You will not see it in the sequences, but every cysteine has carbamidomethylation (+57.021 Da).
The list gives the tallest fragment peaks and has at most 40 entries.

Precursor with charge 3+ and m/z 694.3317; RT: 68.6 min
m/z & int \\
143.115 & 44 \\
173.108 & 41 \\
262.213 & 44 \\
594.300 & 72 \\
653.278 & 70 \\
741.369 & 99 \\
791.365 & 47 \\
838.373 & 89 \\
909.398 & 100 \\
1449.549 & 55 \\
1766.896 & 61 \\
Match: HNLASAFVNAFANAGYGNDK 90%
Monoisotopic mass: 2079.9763 Da | Intensity explained: 60% | Cleavages seen: 5 of 19 | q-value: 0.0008 | Source protein: 26S proteasome regulatory subunit RPN1 (ASPBRDRAFT_128498, A0A1L9UFP5) | Protein's organism: Aspergillus brasiliensis
Assignments:
m/z 594.300: b6
m/z 653.278: y6
m/z 741.369: b7
m/z 838.373: y8
m/z 909.398: y9

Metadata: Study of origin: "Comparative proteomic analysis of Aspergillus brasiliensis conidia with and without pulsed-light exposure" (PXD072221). The biological material was derived from Aspergillus brasiliensis CBS 101740. The sample: strain: CBS 101740; material: conidia; treatment: untreated control; dose: 0 J/cm2. Digestion was done with trypsin. MS instrument: Q Exactive HF.